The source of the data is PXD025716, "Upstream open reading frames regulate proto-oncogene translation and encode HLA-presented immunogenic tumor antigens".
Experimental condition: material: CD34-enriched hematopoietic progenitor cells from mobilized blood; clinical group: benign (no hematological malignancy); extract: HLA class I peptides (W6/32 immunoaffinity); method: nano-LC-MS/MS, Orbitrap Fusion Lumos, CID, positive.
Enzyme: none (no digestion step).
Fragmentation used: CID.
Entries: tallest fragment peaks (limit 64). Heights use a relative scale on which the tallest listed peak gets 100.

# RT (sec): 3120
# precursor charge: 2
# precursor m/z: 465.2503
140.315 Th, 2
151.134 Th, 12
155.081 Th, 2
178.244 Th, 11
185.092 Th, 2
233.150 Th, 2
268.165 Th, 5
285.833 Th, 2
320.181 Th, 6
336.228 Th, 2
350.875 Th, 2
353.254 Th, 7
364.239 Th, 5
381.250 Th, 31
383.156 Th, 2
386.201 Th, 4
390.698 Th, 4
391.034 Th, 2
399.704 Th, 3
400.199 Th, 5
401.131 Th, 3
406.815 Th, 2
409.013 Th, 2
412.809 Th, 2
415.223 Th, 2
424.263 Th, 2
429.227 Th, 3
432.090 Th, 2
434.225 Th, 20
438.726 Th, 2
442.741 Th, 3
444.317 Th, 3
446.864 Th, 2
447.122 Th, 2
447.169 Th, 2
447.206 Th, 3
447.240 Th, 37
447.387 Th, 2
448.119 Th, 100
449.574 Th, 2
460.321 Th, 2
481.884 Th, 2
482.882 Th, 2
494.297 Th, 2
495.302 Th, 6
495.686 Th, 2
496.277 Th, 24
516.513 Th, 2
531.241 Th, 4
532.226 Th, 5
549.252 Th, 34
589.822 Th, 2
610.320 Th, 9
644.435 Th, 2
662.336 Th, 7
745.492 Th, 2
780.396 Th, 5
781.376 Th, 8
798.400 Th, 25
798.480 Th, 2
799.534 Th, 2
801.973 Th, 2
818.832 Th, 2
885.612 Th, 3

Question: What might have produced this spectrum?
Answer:
  GPILDNSTL, probability 99%

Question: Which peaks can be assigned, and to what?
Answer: 155.081 -> b2, 233.150 -> y2, 268.165 -> b3, 320.181 -> y3, 353.254 -> a4, 381.250 -> b4, 434.225 -> y4, 496.277 -> b5, 531.241 -> y5-H2O, 532.226 -> y5-NH3, 549.252 -> y5, 610.320 -> b6, 662.336 -> y6, 780.396 -> b8-H2O, 781.376 -> b8-NH3, 798.400 -> b8

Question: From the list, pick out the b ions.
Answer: b2, b3, b4, b5, b6 and b8.

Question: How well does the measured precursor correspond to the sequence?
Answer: m/z (calc) = 465.2506; error = -0.6 ppm.

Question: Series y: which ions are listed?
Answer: y2, y3, y4, y5 and y6.